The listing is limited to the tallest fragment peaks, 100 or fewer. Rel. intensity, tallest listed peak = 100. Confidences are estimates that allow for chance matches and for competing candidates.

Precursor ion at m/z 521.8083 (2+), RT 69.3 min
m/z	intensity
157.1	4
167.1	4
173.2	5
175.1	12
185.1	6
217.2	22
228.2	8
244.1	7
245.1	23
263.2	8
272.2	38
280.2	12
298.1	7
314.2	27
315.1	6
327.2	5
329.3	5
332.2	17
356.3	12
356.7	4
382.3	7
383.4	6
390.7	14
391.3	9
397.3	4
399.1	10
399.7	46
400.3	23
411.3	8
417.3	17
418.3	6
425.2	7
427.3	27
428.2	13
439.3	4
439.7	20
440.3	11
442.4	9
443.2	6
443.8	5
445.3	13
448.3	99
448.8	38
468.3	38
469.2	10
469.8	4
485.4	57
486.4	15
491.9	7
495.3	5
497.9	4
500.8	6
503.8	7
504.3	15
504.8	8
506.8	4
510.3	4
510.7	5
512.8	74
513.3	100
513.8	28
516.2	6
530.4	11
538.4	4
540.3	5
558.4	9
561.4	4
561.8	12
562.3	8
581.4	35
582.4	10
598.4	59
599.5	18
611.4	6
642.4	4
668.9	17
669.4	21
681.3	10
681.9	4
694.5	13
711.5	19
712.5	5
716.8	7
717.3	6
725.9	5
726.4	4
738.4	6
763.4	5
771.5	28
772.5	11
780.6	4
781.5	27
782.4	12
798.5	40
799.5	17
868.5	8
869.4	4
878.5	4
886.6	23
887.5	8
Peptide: FPSIIGRPR
Certainty: 99%
Mods: none
Mass error: -6.0 ppm
Bonds covered: 7 of 8
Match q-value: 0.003
Neutral mass: 1041.602 Da
Cleavage: one end was not made by the enzyme
Order taken from the database: G6-R7
Annotation: y1 +R = 175.1, y2 +P = 272.2, y4 +GR = 485.4, y5 +I = 598.4, y6 +I = 711.5, y6^2 = 356.3, y7 +S = 798.5, y7^2 = 399.7, y8^2 +P = 448.3, b2 +FP = 245.1, b3 +S = 332.2, b4 +I = 445.3, b5 +I = 558.4, b7 +GR = 771.5, b8 +P = 868.5, y1-H2O = 157.1, y3-NH3 = 411.3, y4-NH3 = 468.3, y5-NH3 = 581.4, y6-NH3 = 694.5, y7-H2O = 780.6, y7-NH3 = 781.5, y8-NH3 = 878.5, b3-H2O = 314.2, b4-H2O = 427.3, b5-H2O = 540.3, a2 = 217.2, a4 = 417.3, a5 = 530.4, p-H2O^2 = 513.3, y4-NH3 13C = 469.2, y4 13C = 486.4, y5-NH3 13C = 582.4, y5 13C = 599.5, y6 13C = 712.5, b7 13C = 772.5, y7-NH3 13C = 782.4, y7 13C = 799.5, b8 13C = 869.4

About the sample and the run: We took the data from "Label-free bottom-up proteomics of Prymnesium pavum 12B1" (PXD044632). This one is from Prymnesium parvum. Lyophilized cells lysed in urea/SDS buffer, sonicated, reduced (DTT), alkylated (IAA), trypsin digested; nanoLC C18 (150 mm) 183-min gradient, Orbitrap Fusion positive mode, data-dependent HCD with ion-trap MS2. Sample details: strain: 12B1; material: lyophilized cell pellet; extract: tryptic peptides (urea/SDS lysate). The proteins were cleaved with trypsin. Which instrument and fragmentation? Orbitrap Fusion and CID. Fragment m/z values are accurate only to about 0.5.